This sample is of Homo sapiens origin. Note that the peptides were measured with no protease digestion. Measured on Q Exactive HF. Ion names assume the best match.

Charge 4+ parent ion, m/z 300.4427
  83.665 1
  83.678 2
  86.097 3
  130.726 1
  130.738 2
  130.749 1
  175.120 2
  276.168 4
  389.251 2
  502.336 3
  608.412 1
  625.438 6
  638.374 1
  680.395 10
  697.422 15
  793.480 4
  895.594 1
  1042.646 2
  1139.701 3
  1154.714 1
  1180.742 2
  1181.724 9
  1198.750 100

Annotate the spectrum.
{"imm(L/I)": 86.097, "y1": 175.120, "y2": 276.168, "y3": 389.251, "y4": 502.336, "b5-NH3": 680.395, "b5": 697.422, "b6-NH3": 793.480, "y8": 1042.646, "precursor": 1198.750}

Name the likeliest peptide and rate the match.
RRLRDLLTR 99%